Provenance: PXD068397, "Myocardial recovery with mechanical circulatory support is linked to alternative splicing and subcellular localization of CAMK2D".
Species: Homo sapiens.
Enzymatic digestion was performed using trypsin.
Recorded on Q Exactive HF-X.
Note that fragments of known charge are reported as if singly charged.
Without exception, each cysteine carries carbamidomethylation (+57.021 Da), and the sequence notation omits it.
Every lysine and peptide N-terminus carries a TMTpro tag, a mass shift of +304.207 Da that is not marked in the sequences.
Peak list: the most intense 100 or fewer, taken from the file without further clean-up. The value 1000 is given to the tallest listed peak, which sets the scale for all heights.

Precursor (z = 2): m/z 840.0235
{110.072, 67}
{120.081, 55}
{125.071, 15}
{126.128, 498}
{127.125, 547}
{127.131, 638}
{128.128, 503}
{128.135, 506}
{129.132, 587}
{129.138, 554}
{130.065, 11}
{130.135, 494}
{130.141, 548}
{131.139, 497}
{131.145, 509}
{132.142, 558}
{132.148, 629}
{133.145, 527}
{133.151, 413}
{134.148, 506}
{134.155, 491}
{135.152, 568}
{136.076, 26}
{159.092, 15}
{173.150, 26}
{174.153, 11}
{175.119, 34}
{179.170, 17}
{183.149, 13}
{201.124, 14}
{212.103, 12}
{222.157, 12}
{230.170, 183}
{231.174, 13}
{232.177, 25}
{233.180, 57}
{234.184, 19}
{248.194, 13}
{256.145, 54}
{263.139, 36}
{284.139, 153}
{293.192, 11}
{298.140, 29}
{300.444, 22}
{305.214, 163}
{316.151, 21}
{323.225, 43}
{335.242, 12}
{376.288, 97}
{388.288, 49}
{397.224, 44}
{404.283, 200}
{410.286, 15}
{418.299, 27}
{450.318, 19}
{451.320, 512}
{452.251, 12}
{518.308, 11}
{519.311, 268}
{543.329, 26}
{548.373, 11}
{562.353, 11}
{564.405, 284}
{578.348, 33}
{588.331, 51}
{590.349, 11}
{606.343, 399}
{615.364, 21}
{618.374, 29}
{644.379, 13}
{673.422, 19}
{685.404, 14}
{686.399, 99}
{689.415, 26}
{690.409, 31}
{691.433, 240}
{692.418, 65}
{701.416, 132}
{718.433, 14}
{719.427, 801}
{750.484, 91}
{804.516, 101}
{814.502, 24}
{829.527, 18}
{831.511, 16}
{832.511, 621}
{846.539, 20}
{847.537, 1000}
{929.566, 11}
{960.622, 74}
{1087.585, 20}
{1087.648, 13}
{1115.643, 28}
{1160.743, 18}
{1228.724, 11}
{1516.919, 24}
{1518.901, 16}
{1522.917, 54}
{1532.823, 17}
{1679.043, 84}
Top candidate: VDSLIPWIK
Certainty: confident
PTMs: only the fixed ones | Intensity explained: 92% | Cleavages seen: 8 of 8 | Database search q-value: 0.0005 | Source protein: Microtubule-actin cross-linking factor 1, isoforms 1/2/3/4/5 (MACF1, Q9UPN3) | Species: Homo sapiens | Precursor neutral mass: 1678.032 Da | Stretches of unproven order: none
Peaks accounted for: 126.128 -> reporter; 127.125 -> reporter; 127.131 -> reporter; 128.128 -> reporter; 128.135 -> reporter; 129.132 -> reporter; 129.138 -> reporter; 130.135 -> reporter; 130.141 -> reporter; 131.139 -> reporter; 131.145 -> reporter; 132.142 -> reporter; 132.148 -> reporter; 133.145 -> reporter; 133.151 -> reporter; 134.148 -> reporter; 134.155 -> reporter; 135.152 -> reporter; 159.092 -> imm. W; 201.124 -> internal SL; 256.145 -> internal PW-CO; 284.139 -> internal PW; 298.140 -> internal DSL-H2O; 305.214 -> tag ion; 316.151 -> internal DSL; 376.288 -> a(1); 397.224 -> internal IPW; 404.283 -> b(1); 451.320 -> y(1); 519.311 -> b(2); 564.405 -> y(2); 578.348 -> a(3); 588.331 -> b(3)-H2O; 606.343 -> b(3); 691.433 -> a(4); 701.416 -> b(4)-H2O; 719.427 -> b(4); 750.484 -> y(3); 804.516 -> a(5); 814.502 -> b(5)-H2O; 829.527 -> y(4)-H2O; 831.511 -> precursor-NH3²⁺; 832.511 -> b(5); 847.537 -> y(4); 929.566 -> b(6); 960.622 -> y(5); 1087.648 -> a(7); 1115.643 -> b(7); 1160.743 -> y(7); 1228.724 -> b(8); 1679.043 -> precursor